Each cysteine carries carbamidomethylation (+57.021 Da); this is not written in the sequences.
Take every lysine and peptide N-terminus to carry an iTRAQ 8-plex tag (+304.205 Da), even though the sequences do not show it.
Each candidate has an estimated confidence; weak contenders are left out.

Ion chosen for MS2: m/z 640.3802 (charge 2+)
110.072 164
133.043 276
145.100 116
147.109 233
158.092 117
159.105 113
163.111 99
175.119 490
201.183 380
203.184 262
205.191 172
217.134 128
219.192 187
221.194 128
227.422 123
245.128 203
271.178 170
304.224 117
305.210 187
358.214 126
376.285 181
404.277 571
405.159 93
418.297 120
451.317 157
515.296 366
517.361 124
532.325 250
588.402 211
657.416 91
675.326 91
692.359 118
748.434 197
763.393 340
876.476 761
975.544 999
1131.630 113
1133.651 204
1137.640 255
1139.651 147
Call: VLACPFLR
Conf.: almost certain, 98%
Chemical formula: C52[13C]7H98N15[15N]O13S
Calculated monoisotopic mass: 1278.7425 Da
Precursor error: +2.6 ppm
Intensity explained: 52%
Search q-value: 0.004
Protein match: Vacuolar protein sorting 13 homolog C (VPS13C, A0A452FH58)
Residues: 2097-2104
Species: Capra hircus
Observed mass: 1278.746 Da
What each peak is: 175.12 y1 +R; 532.33 y4 +PFL; 692.36 y5 +C; 763.39 y6 +A; 876.48 y7 +L; 404.28 b1 +V; 517.36 b2 +L; 588.40 b3 +A; 748.43 b4 +C; 158.09 y1-NH3; 271.18 y2-NH3; 515.30 y4-NH3; 675.33 y5-NH3; 376.29 a1; 217.13 internal PF-CO; 245.13 internal PF; 358.21 internal PFL; 405.16 internal CPF; 133.04 Imm-C(cam)

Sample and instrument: Organism(s): Capra hircus. The sample: strain: Anhui white goat; material: ovary; itraq mix: prepubertal and pubertal ovaries. Enzyme: trypsin. Instrument = Q Exactive HF.